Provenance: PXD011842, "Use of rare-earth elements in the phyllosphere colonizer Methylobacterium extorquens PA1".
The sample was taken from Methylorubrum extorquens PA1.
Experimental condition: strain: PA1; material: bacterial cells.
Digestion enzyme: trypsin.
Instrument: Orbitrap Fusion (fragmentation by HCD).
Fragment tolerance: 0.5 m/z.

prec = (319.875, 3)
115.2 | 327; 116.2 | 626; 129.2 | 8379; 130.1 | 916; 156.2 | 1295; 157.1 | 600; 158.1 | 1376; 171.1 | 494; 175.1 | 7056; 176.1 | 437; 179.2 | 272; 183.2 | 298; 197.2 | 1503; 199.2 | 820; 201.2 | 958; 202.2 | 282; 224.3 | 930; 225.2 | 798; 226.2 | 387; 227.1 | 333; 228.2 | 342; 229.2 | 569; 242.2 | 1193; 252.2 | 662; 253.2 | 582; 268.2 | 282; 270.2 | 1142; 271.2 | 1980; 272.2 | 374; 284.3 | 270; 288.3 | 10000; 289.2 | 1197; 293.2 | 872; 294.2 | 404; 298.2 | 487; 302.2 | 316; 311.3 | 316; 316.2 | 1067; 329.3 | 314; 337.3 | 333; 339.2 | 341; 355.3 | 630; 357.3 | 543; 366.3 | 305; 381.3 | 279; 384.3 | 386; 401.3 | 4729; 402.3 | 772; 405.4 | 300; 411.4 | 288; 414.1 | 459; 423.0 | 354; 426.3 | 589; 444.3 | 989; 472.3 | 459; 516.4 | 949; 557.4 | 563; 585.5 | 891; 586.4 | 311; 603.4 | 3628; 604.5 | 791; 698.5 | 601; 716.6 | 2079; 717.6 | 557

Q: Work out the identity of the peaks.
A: 288.3 -> y2 | 175.1 -> y1 | 401.3 -> y3 | 603.4 -> y5 | 716.6 -> y6 | 271.2 -> y2-NH3 | 158.1 -> y1-NH3 | 242.2 -> b2 | 270.2 -> y2-H2O or b5-H2O^2 | 201.2 -> y3^2 | 516.4 -> y4 | 224.3 -> b2-H2O | 293.2 -> y5-H2O^2 | 604.5 -> y5+i | 402.3 -> y3+i | 355.3 -> b3 | 557.4 -> b5 | 717.6 -> y6+i | 337.3 -> b3-H2O | 302.2 -> y5^2

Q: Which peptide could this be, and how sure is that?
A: IKLSDLLR
Match confidence: secure, 99%

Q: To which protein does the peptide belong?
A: serine-type D-Ala-D-Ala carboxypeptidase (TK0001_2859, A0A2N9AQ18), residues 118 to 125 (not unique: other genes encoding it, 2).